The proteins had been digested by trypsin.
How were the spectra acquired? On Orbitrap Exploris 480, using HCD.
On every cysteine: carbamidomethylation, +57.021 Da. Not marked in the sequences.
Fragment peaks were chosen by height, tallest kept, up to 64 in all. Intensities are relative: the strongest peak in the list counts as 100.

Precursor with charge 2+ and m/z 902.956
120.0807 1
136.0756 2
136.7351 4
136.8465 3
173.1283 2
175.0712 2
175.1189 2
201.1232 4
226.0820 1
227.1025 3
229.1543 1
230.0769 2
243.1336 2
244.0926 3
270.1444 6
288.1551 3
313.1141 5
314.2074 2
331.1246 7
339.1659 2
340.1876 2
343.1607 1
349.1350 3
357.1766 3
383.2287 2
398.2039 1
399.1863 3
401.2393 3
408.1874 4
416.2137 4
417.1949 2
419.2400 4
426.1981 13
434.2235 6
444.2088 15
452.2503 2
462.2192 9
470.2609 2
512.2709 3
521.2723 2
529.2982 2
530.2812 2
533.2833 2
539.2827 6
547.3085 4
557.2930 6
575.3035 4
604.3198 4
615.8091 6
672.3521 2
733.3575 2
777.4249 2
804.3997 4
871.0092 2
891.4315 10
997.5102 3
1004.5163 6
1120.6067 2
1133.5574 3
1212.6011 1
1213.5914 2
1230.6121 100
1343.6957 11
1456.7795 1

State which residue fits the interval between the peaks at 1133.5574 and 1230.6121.
The residue mass of proline (P) is 97.0528, which matches the gap of 97.0547.

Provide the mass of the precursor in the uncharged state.
Result 1803.897 Da; calc: (m/z − 1.00728) × 2.

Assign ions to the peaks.
- 175.1189: y1
- 419.2400: y3
- 533.2833: y4
- 604.3198: y5
- 733.3575: y6
- 804.3997: y7
- 891.4315: y8
- 1004.5163: y9
- 1133.5574: y10
- 1230.6121: y11
- 615.8091: y11²⁺
- 1343.6957: y12
- 1456.7795: y13
- 175.0712: b2
- 349.1350: b4
- 462.2192: b5
- 575.3035: b6
- 672.3521: b7
- 1212.6011: y11-H2O
- 1213.5914: y11-NH3
- 244.0926: b3-H2O
- 331.1246: b4-H2O
- 444.2088: b5-H2O
- 557.2930: b6-H2O
- 434.2235: a5
- 547.3085: a6
- 173.1283: internal SL-CO
- 201.1232: internal SL
- 227.1025: internal PE
- 243.1336: internal EL
- 270.1444: internal SSL-H2O
- 288.1551: internal SSL
- 314.2074: internal SLL
- 340.1876: internal LPE
- 401.2393: internal SSLL
- 120.0807: F immonium

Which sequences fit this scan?
SSSSLLPELSAEANPFR, 0.99